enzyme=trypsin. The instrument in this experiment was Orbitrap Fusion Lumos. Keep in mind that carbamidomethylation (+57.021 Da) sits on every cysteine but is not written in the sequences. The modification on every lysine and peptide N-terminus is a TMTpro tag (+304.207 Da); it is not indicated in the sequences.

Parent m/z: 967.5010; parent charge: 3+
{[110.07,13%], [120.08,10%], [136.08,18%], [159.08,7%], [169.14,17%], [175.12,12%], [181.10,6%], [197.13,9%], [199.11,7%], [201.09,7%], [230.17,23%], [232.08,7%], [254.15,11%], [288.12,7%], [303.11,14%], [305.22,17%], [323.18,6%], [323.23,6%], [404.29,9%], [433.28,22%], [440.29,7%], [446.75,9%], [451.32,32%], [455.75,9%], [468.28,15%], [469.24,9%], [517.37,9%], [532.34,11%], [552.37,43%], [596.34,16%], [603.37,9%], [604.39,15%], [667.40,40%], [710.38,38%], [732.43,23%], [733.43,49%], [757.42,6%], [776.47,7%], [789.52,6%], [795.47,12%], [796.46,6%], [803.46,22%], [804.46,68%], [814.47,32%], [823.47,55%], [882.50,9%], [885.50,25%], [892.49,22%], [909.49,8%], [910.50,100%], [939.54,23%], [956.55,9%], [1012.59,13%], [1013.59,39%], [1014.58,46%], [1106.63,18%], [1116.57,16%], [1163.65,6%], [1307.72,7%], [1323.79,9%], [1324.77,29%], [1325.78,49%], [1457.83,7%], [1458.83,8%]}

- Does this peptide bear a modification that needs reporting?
  Negative.

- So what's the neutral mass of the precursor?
  Neutral mass: 2899.481 Da; formula: (m/z − 1.00728) × 3.

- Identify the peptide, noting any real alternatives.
  YQNLSPVGSGAYGSVCAAFDTK
Estimated probability: 0.99
Close rivals: none in contention

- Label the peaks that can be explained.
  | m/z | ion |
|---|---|
| 120.08 | immonium F |
| 136.08 | immonium Y |
| 169.14 | internal PV-28 |
| 197.13 | internal PV |
| 232.08 | internal CA |
| 254.15 | internal PVG |
| 303.11 | internal CAA |
| 305.22 | whole tag |
| 440.29 | a1 |
| 451.32 | y1 |
| 468.28 | b1 |
| 469.24 | internal PVGSGA |
| 552.37 | y2 |
| 596.34 | b2 |
| 667.40 | y3 |
| 710.38 | b3 |
| 795.47 | a4 |
| 796.46 | y4-18 |
| 814.47 | y4 |
| 823.47 | b4 |
| 882.50 | a5 |
| 885.50 | y5 |
| 892.49 | b5-18 |
| 910.50 | b5 |
| 956.55 | y6 |
| 1106.63 | b7 |
| 1116.57 | y7 |
| 1163.65 | b8 |